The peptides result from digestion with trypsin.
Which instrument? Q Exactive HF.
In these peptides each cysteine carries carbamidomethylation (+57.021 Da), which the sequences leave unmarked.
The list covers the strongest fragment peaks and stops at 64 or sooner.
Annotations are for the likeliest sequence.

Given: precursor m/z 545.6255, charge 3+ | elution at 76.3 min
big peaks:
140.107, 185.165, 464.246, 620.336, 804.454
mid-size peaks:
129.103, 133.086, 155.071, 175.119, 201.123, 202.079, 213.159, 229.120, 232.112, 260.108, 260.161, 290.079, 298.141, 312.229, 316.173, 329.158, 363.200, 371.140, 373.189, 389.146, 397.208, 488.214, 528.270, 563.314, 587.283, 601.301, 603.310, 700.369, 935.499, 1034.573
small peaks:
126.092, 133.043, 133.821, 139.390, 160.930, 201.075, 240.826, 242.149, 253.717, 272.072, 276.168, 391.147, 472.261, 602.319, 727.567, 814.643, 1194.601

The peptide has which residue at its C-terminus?
R, that is, arginine.

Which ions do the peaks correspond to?
175.119,y1
276.168,y2
363.200,y3
464.246,y4
563.314,y5
620.336,y6
804.454,y7
935.499,y8
1034.573,y9
1194.601,y10
213.159,b2
312.229,b3
601.301,b5
700.369,b6
602.319,y6-18
603.310,y6-17
528.270,b9-17^2+
185.165,a2
201.123,internal VT
229.120,internal VE
232.112,internal CV-28
242.149,internal K[Propionyl]G
260.108,internal CV
272.072,internal EC-18
290.079,internal EC
373.189,internal MK[Propionyl]G
391.147,internal CVM
472.261,internal VMK[Propionyl]G
488.214,internal VVEC
133.043,C(cam) immonium

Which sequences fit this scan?
LVVECVMK[Propionyl]GVTSTR
Probability: 0.90
Also possible: -

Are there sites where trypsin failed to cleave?
Count: 0.